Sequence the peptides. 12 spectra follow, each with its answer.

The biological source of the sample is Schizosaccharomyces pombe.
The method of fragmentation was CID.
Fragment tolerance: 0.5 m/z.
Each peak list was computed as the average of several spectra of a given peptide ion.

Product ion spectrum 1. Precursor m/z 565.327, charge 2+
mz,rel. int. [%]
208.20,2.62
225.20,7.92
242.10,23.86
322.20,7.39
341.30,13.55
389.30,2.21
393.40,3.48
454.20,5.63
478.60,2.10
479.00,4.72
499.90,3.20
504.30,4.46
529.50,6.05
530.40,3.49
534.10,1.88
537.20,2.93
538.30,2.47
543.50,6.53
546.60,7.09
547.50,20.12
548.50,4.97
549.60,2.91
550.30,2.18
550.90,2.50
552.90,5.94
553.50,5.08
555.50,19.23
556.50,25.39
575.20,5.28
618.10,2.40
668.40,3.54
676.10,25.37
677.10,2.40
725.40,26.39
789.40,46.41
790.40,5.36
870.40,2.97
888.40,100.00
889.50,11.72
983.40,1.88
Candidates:
1) IQVLTADLEK: 99%
Mods: none
Theoretical neutral mass: 1128.6390 Da
What each peak is: 225.20 is b2-NH3 | 242.10 is b2 | 341.30 is b3 | 389.30 is y3 | 454.20 is b4 | 504.30 is y4 | 537.20 is b5-H2O | 555.50 is b5 | 556.50 is parent-H2O^2+ | 575.20 is y5 | 676.10 is y6 | 677.10 is y6 13C | 789.40 is y7 | 790.40 is y7 13C | 870.40 is y8-H2O | 888.40 is y8 | 889.50 is y8 13C | 983.40 is b9

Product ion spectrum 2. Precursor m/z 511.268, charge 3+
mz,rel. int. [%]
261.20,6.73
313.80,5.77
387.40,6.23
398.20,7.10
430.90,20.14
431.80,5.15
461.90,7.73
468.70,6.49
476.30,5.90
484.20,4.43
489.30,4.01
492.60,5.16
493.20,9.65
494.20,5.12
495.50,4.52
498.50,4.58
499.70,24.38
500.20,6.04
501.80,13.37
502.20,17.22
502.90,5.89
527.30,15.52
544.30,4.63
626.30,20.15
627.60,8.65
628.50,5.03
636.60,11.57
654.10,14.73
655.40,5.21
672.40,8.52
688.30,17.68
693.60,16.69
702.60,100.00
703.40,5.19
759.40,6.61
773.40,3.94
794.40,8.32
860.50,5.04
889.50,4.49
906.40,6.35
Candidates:
1) KPGFLESFVEHNK: 99%
Mods: none
Theoretical neutral mass: 1530.7831 Da
What each peak is: 261.20 is y2 | 313.80 is y5^2+ | 387.40 is y6^2+ | 398.20 is y3 | 430.90 is y7^2+ | 527.30 is y4 | 626.30 is y5 | 627.60 is b11-H2O^2+ | 636.60 is b11^2+ | 654.10 is y11^2+ | 672.40 is b6 | 693.60 is b12^2+ or y12-H2O^2+ | 702.60 is y12^2+ | 759.40 is b7 | 773.40 is y6 | 860.50 is y7 | 906.40 is b8

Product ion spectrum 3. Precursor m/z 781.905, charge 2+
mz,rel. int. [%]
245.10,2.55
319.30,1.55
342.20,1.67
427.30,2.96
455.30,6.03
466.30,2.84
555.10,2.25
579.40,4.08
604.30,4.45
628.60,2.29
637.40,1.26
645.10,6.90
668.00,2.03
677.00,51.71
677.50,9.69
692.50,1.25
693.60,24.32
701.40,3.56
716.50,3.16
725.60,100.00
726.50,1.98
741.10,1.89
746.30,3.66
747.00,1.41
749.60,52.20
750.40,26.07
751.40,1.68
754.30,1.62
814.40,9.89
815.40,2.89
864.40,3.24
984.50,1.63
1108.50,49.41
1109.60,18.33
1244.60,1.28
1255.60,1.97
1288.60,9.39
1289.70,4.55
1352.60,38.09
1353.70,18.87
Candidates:
1) LPPM[+15.9949]PFDGILFGSR: 99%
Mods: oxidation on M4
Theoretical neutral mass: 1561.7963 Da
What each peak is: 245.10 is y2-NH3 | 319.30 is y3 | 427.30 is a4 | 455.30 is b4 | 466.30 is y4 | 555.10 is y10^2+ | 579.40 is y5 | 628.60 is y11^2+ | 668.00 is y12-H2O^2+ | 677.00 is y12^2+ | 692.50 is y6 | 716.50 is y13-H2O^2+ | 725.60 is y13^2+ | 749.60 is y7 | 750.40 is y7 13C | 814.40 is b7 | 815.40 is b7 13C | 864.40 is y8 | 984.50 is b9 | 1108.50 is y10 | 1109.60 is y10 13C | 1244.60 is b11 | 1352.60 is y12 | 1353.70 is y12 13C

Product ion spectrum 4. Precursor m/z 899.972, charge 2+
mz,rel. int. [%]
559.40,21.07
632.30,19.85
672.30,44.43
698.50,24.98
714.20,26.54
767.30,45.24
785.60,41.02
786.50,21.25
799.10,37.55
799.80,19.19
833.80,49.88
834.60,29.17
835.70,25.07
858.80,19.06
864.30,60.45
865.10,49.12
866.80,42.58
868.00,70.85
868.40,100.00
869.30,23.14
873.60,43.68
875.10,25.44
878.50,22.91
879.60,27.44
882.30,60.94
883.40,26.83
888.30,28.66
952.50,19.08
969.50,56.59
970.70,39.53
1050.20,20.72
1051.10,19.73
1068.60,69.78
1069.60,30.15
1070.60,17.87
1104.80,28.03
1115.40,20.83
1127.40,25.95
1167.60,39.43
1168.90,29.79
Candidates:
1) SDSDNIVVALLLM[+15.9949]QHK: 90%
Mods: oxidation on M13
Theoretical neutral mass: 1797.9295 Da
What each peak is: 632.30 is b6 | 672.30 is y5 | 714.20 is b7-NH3 | 767.30 is y6-H2O | 799.10 is y14^2+ | 952.50 is y8-NH3 | 969.50 is y8 | 1068.60 is y9 | 1069.60 is y9 13C | 1127.40 is b11 | 1167.60 is y10

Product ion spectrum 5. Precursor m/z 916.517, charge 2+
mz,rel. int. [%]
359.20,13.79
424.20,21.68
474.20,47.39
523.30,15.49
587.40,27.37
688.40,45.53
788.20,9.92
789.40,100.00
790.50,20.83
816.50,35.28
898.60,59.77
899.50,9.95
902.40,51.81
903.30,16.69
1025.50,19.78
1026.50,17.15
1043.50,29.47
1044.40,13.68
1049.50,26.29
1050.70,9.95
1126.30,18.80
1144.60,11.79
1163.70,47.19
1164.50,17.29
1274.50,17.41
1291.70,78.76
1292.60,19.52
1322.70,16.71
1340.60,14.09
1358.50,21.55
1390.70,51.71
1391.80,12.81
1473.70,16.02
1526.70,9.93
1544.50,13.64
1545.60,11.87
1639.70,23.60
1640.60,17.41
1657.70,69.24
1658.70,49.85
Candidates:
1) SIAGLVQNFITTLDAIR: 99%
Mods: none
Theoretical neutral mass: 1831.0203 Da
What each peak is: 359.20 is y3 | 424.20 is b5-H2O | 474.20 is y4 | 523.30 is b6-H2O | 587.40 is y5 | 688.40 is y6 | 789.40 is y7 | 790.50 is y7 13C | 816.50 is y15^2+ | 902.40 is y8 | 903.30 is y8 13C | 1025.50 is b10-H2O | 1043.50 is b10 | 1044.40 is b10 13C | 1049.50 is y9 | 1050.70 is y9 13C | 1144.60 is b11 | 1163.70 is y10 | 1164.50 is y10 13C | 1274.50 is y11-NH3 | 1291.70 is y11 | 1292.60 is y11 13C | 1340.60 is b13-H2O | 1358.50 is b13 | 1390.70 is y12 | 1391.80 is y12 13C | 1473.70 is b14 | 1526.70 is b15-H2O | 1639.70 is b16-H2O | 1640.60 is b16-H2O 13C | 1657.70 is b16 | 1658.70 is b16 13C

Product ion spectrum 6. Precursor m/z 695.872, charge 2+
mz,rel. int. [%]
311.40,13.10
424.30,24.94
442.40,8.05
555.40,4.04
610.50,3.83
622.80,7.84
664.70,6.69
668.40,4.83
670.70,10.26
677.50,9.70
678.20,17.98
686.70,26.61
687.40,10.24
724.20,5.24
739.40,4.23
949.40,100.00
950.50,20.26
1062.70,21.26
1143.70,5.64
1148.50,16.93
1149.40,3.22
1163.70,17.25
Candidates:
1) NLTIPLASGM[+15.9949]TTR: 90%
Mods: oxidation on M10
Theoretical neutral mass: 1389.7286 Da
What each peak is: 311.40 is b3-H2O | 424.30 is b4-H2O | 442.40 is b4 | 668.40 is y6 | 686.70 is parent-H2O^2+ | 739.40 is y7 | 949.40 is y9 | 950.50 is y9 13C | 1062.70 is y10 | 1163.70 is y11

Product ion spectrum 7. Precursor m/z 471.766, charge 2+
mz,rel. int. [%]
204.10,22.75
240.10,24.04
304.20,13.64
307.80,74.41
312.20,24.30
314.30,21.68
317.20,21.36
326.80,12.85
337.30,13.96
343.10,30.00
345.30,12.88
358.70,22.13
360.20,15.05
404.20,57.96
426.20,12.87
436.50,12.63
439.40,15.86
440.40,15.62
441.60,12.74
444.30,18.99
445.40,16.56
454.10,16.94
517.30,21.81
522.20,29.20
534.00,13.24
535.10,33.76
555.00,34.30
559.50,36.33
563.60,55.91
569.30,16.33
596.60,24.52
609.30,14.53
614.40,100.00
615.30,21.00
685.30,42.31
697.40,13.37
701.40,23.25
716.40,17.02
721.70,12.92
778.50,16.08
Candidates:
1) QEAPLSLGK: 99%
Mods: none
Theoretical neutral mass: 941.5182 Da
What each peak is: 204.10 is y2 | 240.10 is b2-H2O | 307.80 is y6^2+ | 317.20 is y3 | 343.10 is y7^2+ | 404.20 is y4 | 426.20 is b4 | 517.30 is y5 | 522.20 is b5-NH3 | 609.30 is b6-NH3 | 614.40 is y6 | 615.30 is y6 13C | 685.30 is y7

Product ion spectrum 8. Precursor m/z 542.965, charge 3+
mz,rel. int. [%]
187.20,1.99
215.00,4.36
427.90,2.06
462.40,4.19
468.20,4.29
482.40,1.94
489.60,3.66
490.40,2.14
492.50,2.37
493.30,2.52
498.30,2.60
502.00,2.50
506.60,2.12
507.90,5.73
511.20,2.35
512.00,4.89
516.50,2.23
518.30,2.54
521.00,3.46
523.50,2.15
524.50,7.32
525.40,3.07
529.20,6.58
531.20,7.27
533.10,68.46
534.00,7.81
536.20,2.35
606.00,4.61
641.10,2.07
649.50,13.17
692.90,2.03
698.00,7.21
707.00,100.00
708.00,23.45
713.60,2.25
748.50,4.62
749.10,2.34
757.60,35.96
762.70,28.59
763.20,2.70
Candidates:
1) ITDSLNERPNLLNK: 99%
Mods: none
Theoretical neutral mass: 1625.8737 Da
What each peak is: 187.20 is a2 | 215.00 is b2 | 492.50 is y8^2+ | 606.00 is y10^2+ | 649.50 is y11^2+ | 707.00 is y12^2+ | 757.60 is y13^2+

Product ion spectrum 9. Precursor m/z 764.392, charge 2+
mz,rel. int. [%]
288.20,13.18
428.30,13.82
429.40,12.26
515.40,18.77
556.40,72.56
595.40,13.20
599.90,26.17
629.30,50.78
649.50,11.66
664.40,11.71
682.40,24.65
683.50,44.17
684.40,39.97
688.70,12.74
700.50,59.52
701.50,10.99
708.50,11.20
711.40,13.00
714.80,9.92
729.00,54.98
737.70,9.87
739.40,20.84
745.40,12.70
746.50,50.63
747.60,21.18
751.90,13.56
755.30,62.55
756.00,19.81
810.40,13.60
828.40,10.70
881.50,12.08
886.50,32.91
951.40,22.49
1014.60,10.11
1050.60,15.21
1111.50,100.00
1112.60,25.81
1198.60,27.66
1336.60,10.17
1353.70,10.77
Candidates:
1) LSESPQDAANNIIR: 99%
Mods: none
Theoretical neutral mass: 1526.7689 Da
What each peak is: 288.20 is y2 | 515.40 is y4 | 556.40 is y10^2+ | 599.90 is y11^2+ | 629.30 is y5 | 664.40 is y12^2+ | 682.40 is y6-H2O | 700.50 is y6 | 701.50 is y6 13C | 739.40 is b7-H2O | 755.30 is parent-H2O^2+ | 810.40 is b8-H2O | 828.40 is b8 | 881.50 is b9-H2O | 886.50 is y8 | 1014.60 is y9 | 1111.50 is y10 | 1112.60 is y10 13C | 1198.60 is y11 | 1336.60 is b13-NH3 | 1353.70 is b13

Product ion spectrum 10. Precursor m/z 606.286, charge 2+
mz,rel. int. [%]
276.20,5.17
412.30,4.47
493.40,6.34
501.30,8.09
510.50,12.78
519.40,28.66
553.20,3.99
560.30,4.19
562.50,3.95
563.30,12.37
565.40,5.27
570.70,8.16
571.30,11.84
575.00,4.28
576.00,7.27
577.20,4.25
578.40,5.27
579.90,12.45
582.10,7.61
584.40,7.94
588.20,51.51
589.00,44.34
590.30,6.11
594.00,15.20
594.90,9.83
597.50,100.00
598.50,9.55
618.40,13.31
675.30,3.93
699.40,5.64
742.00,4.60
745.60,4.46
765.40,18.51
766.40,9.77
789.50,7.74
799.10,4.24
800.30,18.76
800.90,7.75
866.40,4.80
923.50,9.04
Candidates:
1) SSNGTFVNETR: 99%
Mods: none
Theoretical neutral mass: 1210.5578 Da
What each peak is: 276.20 is y2 | 501.30 is y4-H2O | 510.50 is y9-H2O^2+ | 519.40 is y4 or y9^2+ | 597.50 is parent-H2O^2+ | 618.40 is y5 | 675.30 is b7-H2O | 765.40 is y6 | 766.40 is y6 13C | 789.50 is b8-H2O | 866.40 is y7 | 923.50 is y8

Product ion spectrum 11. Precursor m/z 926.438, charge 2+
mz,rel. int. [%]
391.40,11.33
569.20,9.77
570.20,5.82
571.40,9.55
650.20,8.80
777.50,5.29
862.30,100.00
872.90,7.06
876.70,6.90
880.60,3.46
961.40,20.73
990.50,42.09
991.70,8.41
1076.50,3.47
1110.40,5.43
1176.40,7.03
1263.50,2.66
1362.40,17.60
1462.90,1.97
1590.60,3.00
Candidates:
1) NIYVWTNVPDC[+57.0215]DISR: 99%
Mods: carbamidomethylation on C11
Theoretical neutral mass: 1850.8621 Da
What each peak is: 391.40 is b3 | 650.20 is y5 | 777.50 is b6 | 862.30 is y7 | 961.40 is y8 | 990.50 is b8 | 1176.40 is y10 | 1362.40 is y11 or b11 | 1590.60 is b13

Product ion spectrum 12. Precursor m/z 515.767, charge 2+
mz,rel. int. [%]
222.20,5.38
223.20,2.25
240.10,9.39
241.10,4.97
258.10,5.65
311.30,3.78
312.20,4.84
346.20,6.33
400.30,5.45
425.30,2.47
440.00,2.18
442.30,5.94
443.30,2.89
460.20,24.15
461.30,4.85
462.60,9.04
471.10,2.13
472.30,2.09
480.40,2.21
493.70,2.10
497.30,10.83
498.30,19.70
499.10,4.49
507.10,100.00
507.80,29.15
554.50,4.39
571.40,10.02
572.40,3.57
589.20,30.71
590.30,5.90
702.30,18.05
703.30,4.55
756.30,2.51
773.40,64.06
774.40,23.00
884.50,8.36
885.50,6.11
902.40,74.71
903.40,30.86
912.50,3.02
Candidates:
1) KEAIENGNR: 99%
Mods: none
Theoretical neutral mass: 1029.5203 Da
What each peak is: 240.10 is b2-H2O | 258.10 is b2 | 312.20 is b3-NH3 | 346.20 is y3 | 425.30 is b4-NH3 | 442.30 is b4 | 460.20 is y4 | 461.30 is y4 13C | 507.10 is parent-H2O^2+ | 571.40 is b5 | 572.40 is b5 13C | 589.20 is y5 | 590.30 is y5 13C | 702.30 is y6 | 703.30 is y6 13C | 756.30 is y7-NH3 | 773.40 is y7 | 774.40 is y7 13C | 902.40 is y8 | 903.40 is y8 13C